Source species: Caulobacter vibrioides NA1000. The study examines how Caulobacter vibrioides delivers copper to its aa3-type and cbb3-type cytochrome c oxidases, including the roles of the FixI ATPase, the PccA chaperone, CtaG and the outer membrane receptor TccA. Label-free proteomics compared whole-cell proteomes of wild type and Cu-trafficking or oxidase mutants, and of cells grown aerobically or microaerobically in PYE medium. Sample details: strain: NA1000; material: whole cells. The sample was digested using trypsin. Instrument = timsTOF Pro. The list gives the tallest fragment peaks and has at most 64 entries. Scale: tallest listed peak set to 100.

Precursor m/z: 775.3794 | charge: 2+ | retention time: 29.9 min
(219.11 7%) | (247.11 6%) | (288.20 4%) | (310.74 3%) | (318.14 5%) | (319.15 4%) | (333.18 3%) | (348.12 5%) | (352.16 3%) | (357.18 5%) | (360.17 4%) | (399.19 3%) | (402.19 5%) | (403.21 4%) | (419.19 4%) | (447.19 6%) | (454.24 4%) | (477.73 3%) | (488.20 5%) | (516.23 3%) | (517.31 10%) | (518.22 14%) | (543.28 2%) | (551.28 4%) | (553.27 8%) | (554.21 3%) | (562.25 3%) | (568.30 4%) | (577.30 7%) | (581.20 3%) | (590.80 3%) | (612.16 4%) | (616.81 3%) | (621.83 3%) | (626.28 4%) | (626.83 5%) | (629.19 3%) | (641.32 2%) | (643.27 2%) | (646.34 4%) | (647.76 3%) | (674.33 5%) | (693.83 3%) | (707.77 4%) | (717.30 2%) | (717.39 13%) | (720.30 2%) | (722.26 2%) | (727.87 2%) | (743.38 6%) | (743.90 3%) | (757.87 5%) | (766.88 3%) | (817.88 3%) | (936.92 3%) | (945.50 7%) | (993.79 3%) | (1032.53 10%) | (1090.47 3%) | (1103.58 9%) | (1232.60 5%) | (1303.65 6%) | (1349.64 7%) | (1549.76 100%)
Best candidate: M(ox)VAEASDLAETQLR
Confidence: 99%
Modified residues: oxidation on M1
Theoretical neutral mass: 1548.7454 Da
Precursor error: -0.7 ppm
Matched intensity: 56%
Protein's organism: Caulobacter vibrioides
Observed mass: 1548.744 Da
Peak identities:
219.11  a2
247.11  b2
288.20  y2
318.14  b3
447.19  b4
517.31  y4
518.22  b5
543.28  y10-H2O++
616.81  y11++
717.39  y6
720.30  b7
766.88  precursor-NH3++
945.50  y8
1032.53  y9
1103.58  y10
1232.60  y11
1303.65  y12
1549.76  precursor